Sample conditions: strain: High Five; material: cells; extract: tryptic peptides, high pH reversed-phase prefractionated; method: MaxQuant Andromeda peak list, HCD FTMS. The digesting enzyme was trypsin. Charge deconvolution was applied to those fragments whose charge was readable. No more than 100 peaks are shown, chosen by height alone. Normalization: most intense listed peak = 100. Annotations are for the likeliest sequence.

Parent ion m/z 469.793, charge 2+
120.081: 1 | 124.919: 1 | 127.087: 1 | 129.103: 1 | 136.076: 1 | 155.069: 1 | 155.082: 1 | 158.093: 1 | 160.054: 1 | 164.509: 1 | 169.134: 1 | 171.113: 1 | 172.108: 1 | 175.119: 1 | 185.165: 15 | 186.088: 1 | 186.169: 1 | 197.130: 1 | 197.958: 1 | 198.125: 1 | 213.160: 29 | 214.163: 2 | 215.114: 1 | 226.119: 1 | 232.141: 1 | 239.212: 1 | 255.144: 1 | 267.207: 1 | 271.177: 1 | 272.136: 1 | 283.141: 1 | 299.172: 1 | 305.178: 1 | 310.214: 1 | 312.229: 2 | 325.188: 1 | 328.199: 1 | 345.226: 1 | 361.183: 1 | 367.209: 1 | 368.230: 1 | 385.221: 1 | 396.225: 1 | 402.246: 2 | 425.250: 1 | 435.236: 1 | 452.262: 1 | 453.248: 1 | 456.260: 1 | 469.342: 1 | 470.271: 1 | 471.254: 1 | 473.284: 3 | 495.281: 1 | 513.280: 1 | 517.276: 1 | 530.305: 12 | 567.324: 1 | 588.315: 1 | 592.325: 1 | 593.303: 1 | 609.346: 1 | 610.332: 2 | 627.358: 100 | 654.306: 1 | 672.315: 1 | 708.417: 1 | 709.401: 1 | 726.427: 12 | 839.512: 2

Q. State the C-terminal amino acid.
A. Arginine, symbol R.

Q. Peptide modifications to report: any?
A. No, there is none to report.

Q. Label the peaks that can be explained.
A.
127.087,PG-CO internal
155.082,PG internal
158.093,y1-NH3
169.134,VP-CO internal
171.113,GL internal
175.119,y1
185.165,a2
186.088,GAG internal
186.169,a2 isotope
197.130,VP internal
213.160,b2
214.163,b2 isotope
215.114,y2-NH3
226.119,PGA internal
232.141,y2
283.141,PGAG internal
299.172,GAGL internal
310.214,LVP internal
312.229,b3
325.188,VPGA internal
328.199,y3-NH3
345.226,y3
385.221,y4-NH3
396.225,PGAGL internal
402.246,y4
453.248,PGAGLG internal
456.260,y5-NH3
473.284,y5
513.280,y6-NH3
530.305,y6
610.332,y7-NH3
627.358,y7
709.401,y8-NH3
726.427,y8
839.512,y9

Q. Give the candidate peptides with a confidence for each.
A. VLVPGAGLGR 0.99

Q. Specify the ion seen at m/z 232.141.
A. The peak at m/z 232.141 belongs to y2, i.e. the last 2 residues (GR), charge 1+.

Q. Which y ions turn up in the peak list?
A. y1, y2, y3, y4, y5, y6, y7, y8 and y9.